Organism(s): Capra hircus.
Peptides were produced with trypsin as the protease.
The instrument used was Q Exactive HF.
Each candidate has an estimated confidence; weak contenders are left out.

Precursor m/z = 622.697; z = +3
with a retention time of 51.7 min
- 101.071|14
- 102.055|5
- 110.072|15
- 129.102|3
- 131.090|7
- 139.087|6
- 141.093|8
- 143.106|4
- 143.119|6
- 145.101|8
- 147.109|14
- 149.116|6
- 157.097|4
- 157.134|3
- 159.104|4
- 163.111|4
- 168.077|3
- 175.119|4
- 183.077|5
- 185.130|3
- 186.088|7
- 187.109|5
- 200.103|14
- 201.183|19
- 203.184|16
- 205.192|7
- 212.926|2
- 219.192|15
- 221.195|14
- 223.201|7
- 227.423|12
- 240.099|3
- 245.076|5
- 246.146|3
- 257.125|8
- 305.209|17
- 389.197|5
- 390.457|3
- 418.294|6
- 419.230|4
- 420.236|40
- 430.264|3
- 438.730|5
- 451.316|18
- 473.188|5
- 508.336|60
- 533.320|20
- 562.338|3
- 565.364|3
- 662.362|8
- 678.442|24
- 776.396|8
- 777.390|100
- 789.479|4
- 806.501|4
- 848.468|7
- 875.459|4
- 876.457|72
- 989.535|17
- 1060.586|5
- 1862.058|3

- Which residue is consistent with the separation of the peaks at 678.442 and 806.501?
  They sit 128.059 apart, and that matches glutamine (Q) (residue mass 128.059).

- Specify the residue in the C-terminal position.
  K = lysine.

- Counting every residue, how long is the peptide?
  12 amino acid residues.

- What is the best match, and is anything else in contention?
  (+304.21)-N(+0.98)IEDVIAQGIGK(+304.21)
Match confidence: 0.99
Close rivals: n/a

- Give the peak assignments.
    777.39 b4
  876.46 b5
  508.34 y2
  420.24 b1
  678.44 y4
  533.32 b2
  451.32 y1
  989.54 b6
  305.21 whole tag
  200.10 int(AQ)
  101.07 Q immonium
  257.13 int(AQG)
  662.36 b3
  848.47 a5
  186.09 int(QG)
  245.08 int(ED)
  1060.59 b7
  102.06 E immonium
  789.48 y5-NH3
  806.50 y5

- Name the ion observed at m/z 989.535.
  m/z 989.535 represents b6, namely the first 6 residues (NIEDVI), charge 1+.